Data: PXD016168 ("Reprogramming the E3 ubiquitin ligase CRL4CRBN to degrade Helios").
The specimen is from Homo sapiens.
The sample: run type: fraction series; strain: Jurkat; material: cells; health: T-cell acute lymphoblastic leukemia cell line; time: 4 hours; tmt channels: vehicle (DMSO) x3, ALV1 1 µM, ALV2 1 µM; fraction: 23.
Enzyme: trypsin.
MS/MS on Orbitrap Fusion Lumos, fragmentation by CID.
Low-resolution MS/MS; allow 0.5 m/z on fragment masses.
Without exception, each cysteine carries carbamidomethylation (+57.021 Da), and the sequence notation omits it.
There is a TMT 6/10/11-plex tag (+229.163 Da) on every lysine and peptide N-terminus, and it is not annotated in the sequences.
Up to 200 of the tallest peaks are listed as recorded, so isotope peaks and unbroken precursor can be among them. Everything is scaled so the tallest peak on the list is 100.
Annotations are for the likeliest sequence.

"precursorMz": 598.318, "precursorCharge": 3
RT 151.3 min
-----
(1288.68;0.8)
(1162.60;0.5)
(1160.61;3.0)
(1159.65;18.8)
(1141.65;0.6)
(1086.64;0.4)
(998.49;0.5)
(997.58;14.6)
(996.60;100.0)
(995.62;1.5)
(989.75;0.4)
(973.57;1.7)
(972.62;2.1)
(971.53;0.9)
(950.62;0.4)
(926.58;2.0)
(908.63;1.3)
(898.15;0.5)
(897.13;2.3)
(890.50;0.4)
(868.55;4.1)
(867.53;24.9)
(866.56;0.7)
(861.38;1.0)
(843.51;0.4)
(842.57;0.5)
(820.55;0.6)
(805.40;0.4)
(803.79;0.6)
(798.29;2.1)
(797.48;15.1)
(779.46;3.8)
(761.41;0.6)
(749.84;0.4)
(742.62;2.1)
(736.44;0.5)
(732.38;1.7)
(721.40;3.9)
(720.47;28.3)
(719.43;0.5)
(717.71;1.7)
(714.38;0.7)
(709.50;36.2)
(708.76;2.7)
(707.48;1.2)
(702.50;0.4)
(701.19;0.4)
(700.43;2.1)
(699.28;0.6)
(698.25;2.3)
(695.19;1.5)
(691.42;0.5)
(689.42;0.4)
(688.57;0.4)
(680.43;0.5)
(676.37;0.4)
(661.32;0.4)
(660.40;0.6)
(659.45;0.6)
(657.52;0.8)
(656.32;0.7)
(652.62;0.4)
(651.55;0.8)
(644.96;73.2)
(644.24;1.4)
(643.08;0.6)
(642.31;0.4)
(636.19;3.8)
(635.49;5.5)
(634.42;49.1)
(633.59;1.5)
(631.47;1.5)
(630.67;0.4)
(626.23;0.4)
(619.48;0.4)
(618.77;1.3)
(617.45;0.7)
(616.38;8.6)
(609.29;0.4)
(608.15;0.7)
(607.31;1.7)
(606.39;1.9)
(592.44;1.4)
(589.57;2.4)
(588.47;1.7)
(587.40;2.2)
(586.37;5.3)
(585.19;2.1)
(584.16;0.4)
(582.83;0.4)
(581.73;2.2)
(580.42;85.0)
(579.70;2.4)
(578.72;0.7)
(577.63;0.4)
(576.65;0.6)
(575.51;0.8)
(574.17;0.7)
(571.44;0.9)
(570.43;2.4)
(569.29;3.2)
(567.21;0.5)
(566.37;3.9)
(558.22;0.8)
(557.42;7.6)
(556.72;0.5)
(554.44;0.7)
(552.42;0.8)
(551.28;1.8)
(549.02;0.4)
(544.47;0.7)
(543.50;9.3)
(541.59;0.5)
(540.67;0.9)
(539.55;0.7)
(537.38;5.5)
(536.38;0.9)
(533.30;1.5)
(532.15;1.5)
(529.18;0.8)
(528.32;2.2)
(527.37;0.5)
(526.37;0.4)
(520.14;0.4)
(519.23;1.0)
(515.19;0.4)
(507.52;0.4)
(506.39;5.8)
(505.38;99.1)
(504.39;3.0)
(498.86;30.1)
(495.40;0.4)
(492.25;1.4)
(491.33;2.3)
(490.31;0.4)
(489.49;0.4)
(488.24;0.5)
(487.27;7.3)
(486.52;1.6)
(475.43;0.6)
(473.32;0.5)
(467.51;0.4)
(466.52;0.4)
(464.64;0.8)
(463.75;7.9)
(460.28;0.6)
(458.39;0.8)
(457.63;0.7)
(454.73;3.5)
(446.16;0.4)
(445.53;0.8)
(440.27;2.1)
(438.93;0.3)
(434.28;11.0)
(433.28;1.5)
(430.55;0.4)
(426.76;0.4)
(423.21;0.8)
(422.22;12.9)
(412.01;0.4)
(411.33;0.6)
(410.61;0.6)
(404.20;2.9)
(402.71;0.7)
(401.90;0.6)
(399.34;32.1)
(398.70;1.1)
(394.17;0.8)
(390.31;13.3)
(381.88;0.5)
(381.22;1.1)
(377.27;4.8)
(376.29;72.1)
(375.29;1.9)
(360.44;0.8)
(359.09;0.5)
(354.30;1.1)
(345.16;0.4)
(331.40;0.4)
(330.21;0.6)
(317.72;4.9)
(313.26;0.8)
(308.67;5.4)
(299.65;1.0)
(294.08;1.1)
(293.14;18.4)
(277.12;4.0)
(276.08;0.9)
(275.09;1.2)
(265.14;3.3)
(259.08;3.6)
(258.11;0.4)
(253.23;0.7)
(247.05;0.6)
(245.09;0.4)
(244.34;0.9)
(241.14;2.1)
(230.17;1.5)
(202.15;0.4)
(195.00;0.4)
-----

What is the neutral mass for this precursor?
Neutral mass: 1791.932 Da; formula: (m/z − 1.00728) × 3.

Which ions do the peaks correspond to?
- y1, 376.29
- y2, 505.38
- y3, 634.42
- y3 2+, 317.72
- y4, 797.48
- y4 2+, 399.34
- y5 2+, 463.75
- y6 2+, 537.38
- b3, 557.42
- b4, 720.47
- b5, 867.53
- b5 2+, 434.28
- b6, 996.60
- b6 2+, 498.86
- b7, 1159.65
- b7 2+, 580.42
- b8 2+, 644.96
- b9 2+, 709.50
- y2-H2O, 487.27
- y3-H2O, 616.38
- y4-H2O, 779.46
- y4-H2O 2+, 390.31
- y6-H2O 2+, 528.32
- b2-H2O, 440.27
- b9-H2O 2+, 700.43
- y1 isotope, 377.27
- y2-H2O isotope, 488.24
- y2 isotope, 506.39
- y3-H2O isotope, 617.45
- y3 isotope, 635.49
- b4 isotope, 721.40
- y4 isotope, 798.29
- b5 isotope, 868.55
- b6 isotope, 997.58
- b7 isotope, 1160.61

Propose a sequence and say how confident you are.
LDVYFEYEEK [firm, 99%]

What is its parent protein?
Sec1 family domain-containing protein 1 (SCFD1, Q8WVM8), residues 418 to 427.